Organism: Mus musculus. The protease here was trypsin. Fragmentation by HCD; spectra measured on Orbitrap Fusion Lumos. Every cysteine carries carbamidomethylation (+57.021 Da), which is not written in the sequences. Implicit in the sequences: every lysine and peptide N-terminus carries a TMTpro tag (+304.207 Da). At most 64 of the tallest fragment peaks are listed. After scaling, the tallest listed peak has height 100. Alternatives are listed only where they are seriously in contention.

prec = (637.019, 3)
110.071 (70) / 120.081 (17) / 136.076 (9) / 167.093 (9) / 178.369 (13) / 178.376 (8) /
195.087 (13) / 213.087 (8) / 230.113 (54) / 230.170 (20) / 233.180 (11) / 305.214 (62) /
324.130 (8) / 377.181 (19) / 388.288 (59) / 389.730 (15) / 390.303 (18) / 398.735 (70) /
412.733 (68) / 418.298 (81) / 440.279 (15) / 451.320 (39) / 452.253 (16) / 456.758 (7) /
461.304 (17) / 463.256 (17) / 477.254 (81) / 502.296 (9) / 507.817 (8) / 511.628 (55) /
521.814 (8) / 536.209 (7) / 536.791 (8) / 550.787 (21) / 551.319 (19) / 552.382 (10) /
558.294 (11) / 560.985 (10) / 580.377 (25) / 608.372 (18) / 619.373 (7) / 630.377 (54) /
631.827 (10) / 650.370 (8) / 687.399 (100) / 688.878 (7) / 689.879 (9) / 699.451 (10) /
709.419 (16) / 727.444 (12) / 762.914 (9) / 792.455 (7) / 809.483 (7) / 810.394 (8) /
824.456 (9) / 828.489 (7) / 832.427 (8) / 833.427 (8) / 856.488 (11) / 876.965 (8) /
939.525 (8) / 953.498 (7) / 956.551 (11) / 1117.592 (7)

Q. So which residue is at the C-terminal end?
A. Asparagine [N].

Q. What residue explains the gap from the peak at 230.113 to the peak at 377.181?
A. The spacing of 147.068 matches phenylalanine (F), whose residue mass is 147.068.

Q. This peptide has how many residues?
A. 11 amino acid residues.

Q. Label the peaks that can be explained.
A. imm(H) = 110.07 | imm(F) = 120.08 | int. GH-CO = 167.09 | int. GH = 195.09 | y2-NH3 = 213.09 | y2 = 230.11 | intact tag = 305.21 | int. GHE = 324.13 | y3 = 377.18 | a1 = 390.30 | b5 2+ = 412.73 | b1 = 418.30 | b6 2+ = 477.25 | int. PDGHE = 536.21 | b7 2+ = 550.79 | int. FK-CO = 552.38 | int. FK = 580.38 | b3 = 630.38 | y8-NH3 2+ = 631.83 | b4 = 687.40 | int. EFK = 709.42 | int. FKF = 727.44 | y4-NH3 = 792.46 | y4 = 809.48 | b5 = 824.46 | int. EFKF = 856.49 | y5-NH3 = 939.53 | b6 = 953.50 | y5 = 956.55

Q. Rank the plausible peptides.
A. LPDGHEFKFPN, 99%